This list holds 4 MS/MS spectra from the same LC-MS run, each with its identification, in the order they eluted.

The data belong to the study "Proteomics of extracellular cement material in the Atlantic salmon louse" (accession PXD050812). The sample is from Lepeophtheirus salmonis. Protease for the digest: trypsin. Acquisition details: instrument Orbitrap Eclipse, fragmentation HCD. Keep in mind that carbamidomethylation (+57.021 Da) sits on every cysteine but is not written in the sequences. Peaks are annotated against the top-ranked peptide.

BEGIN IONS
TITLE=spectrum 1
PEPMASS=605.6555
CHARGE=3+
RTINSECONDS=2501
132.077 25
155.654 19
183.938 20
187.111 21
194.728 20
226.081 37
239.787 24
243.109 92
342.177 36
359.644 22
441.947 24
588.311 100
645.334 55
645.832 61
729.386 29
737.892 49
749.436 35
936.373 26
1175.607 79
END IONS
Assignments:
mz,ion
749.436,y6
1175.607,y10
588.311,y10^2
645.334,y11^2 +N
243.109,b2 +NQ
342.177,b3 +V
226.081,b2-NH3
645.832,y11^2 isotope
Likeliest peptide: NQVAINPNNTIFDAKR
P(correct): 0.90
Could also be: none found

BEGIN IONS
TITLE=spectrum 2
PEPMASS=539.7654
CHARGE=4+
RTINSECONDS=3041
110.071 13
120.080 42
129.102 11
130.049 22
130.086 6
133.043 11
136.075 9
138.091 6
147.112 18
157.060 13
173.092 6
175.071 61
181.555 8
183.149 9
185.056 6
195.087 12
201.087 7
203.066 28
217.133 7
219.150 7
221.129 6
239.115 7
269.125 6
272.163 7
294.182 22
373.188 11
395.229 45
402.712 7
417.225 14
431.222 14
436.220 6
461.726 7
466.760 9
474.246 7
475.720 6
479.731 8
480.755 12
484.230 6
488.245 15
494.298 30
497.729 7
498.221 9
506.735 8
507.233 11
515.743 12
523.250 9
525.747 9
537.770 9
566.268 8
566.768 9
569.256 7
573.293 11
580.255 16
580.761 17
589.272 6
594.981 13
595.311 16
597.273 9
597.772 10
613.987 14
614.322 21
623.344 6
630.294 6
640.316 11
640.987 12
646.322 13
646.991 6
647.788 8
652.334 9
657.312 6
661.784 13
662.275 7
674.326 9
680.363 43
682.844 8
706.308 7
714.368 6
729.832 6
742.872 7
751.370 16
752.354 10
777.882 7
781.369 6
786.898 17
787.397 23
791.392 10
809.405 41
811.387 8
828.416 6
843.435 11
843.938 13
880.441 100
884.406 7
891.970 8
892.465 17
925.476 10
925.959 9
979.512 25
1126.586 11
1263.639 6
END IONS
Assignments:
mz,ion
147.112,y1 +K
294.182,y2 +F
395.229,y3 +T
494.298,y4 +V
623.344,y5 +E
680.363,y6 +G
809.405,y7 +E
880.441,y8 +A
979.512,y9 +V
1126.586,y10 +F
1263.639,y11 +H
682.844,y12^2 +T
751.370,y13^2 +H
786.898,y14^2 +A
843.435,y15^2 +L
891.970,y16^2 +P
594.981,y16^3
613.987,y17^3 +G
203.066,b2 +DS
515.743,b10^2
589.272,b11^2 +F
674.326,b13^2 +VA
129.102,y1-H2O
130.086,y1-NH3
791.392,y7-H2O
742.872,y13-NH3^2
777.882,y14-H2O^2
185.056,b2-H2O
566.268,b6-H2O
506.735,b10-H2O^2
507.233,b10-NH3^2
580.761,b11-NH3^2
630.294,b12-NH3^2
729.832,b14-H2O^2
175.071,a2
173.092,internal-AE-CO
201.087,internal-AE
239.115,internal-HT
269.125,internal-NGP
110.071,imm H
120.080,imm F
595.311,y16^3 isotope
614.322,y17^3 isotope
787.397,y14^2 isotope
843.938,y15^2 isotope
892.465,y16^2 isotope
Likeliest peptide: DSNGPLAHTHFVAEGEVTFK
P(correct): 0.99
Could also be: none found

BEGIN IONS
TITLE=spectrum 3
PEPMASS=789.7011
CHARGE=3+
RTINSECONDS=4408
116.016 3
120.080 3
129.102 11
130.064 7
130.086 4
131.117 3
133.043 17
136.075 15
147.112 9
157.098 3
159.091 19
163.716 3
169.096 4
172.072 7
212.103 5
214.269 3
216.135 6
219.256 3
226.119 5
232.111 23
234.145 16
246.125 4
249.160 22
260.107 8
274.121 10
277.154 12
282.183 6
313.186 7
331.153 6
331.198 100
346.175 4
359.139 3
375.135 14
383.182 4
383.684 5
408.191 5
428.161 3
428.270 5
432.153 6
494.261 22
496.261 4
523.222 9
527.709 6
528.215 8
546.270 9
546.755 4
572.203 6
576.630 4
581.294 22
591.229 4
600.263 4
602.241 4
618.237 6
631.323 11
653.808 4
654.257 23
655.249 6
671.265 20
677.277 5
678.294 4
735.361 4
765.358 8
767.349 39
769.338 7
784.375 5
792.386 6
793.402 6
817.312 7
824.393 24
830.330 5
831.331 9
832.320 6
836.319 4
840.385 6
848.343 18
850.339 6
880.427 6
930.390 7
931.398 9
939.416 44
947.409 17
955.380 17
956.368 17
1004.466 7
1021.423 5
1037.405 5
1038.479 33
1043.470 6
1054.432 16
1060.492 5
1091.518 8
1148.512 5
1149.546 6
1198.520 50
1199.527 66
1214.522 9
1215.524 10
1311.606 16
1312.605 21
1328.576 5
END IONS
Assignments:
mz,ion
147.112,y1 +K
408.191,y3 +CT
523.222,y4 +D
654.257,y5 +M
767.349,y6 +L
880.427,y7 +I
1091.518,y9 +PN
546.270,y9^2
428.270,b3 +KIW
735.361,b5 +CF
792.386,b6 +G
1004.466,b8 +PD
1060.492,b18^2
129.102,y1-H2O
130.086,y1-NH3
120.080,imm F
133.043,imm C(cam)
159.091,imm W
Likeliest peptide: KIWCFGPDTNGPNILMDCTK
P(correct): 0.90
Could also be: none found

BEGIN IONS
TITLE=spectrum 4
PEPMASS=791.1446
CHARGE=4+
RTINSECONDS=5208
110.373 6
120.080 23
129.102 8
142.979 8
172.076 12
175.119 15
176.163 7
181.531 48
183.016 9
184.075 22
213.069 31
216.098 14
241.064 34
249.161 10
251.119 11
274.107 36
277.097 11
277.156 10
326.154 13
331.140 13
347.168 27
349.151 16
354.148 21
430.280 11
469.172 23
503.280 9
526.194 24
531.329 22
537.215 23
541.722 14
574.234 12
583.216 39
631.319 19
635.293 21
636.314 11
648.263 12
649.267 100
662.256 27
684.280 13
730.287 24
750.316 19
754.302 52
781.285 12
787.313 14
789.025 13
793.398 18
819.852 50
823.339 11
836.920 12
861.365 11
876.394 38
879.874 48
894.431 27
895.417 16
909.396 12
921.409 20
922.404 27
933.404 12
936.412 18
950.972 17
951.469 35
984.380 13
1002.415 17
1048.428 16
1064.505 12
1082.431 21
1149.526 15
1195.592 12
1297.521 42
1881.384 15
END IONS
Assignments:
mz,ion
175.119,y1 +R
430.280,y4 +AAL
531.329,y5 +T
1195.592,y11
793.398,y15^2
836.920,y16^2 +S
894.431,y17^2 +D
950.972,y18^2 +I
331.140,b6^2
921.409,b8 +FL
631.319,b11^2 +INL
1149.526,b21-H2O^2
120.080,imm F
951.469,y18^2 isotope
Likeliest peptide: EKGECGFLINLIDSPGHVDFSSEVTAALR
P(correct): 0.90
Could also be: none found